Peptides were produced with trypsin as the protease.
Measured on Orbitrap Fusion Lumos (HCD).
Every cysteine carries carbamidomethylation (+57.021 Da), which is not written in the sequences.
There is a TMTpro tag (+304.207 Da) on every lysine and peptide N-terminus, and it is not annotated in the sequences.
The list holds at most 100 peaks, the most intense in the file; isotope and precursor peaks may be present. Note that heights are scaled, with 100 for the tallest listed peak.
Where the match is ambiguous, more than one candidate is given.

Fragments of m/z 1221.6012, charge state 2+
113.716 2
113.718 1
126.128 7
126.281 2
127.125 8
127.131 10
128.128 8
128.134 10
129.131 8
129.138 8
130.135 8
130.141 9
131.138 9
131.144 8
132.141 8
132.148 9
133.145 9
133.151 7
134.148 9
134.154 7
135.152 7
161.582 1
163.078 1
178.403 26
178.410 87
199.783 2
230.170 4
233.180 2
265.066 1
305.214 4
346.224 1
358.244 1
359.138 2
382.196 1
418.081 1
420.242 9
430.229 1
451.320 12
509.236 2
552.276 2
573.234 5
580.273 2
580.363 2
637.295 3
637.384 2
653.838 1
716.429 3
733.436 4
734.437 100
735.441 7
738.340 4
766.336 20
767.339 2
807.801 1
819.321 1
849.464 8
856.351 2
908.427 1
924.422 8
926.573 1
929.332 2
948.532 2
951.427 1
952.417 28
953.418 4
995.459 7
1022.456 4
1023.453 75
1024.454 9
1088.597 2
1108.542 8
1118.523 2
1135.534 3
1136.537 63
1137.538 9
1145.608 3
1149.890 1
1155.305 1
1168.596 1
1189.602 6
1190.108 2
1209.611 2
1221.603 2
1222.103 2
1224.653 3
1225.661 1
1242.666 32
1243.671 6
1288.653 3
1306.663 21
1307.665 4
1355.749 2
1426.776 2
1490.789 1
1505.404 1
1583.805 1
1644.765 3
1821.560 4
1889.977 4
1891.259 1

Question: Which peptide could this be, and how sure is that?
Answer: {"DCGEWAIPGGM(+15.99)VDPGEK": "99%"}

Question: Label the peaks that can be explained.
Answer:
reporter ion: 126.128
reporter ion: 127.125
reporter ion: 127.131
reporter ion: 128.128
reporter ion: 128.134
reporter ion: 129.131
reporter ion: 129.138
reporter ion: 130.135
reporter ion: 130.141
reporter ion: 131.138
reporter ion: 131.144
reporter ion: 132.141
reporter ion: 132.148
reporter ion: 133.145
reporter ion: 133.151
reporter ion: 134.148
reporter ion: 134.154
reporter ion: 135.152
tag ion: 305.214
int PGGM(+15.99): 359.138
b1: 420.242
y1: 451.320
a2: 552.276
int PGGM(+15.99)VD: 573.234
b2: 580.273
y2: 580.363
b3: 637.295
y3: 637.384
y10++: 653.838
y4-H2O: 716.429
y4: 734.437
y4 13C: 735.441
a4: 738.340
b4: 766.336
b4 13C: 767.339
y5: 849.464
a5: 924.422
y6: 948.532
b5: 952.417
b5 13C: 953.418
a6: 995.459
b6: 1023.453
b6 13C: 1024.454
y8-CH4SO: 1088.597
a7: 1108.542
b7-H2O: 1118.523
b7: 1136.537
b7 13C: 1137.538
y9-CH4SO: 1145.608
precursor-CH4SO++: 1189.602
precursor-CH4SO++ 13C: 1190.108
y9: 1209.611
precursor++: 1221.603
precursor++ 13C: 1222.103
y10-CH4SO: 1242.666
y10-CH4SO 13C: 1243.671
y10-H2O: 1288.653
y10: 1306.663
y10 13C: 1307.665
y11-CH4SO: 1355.749
y12: 1490.789
b13-CH4SO: 1644.765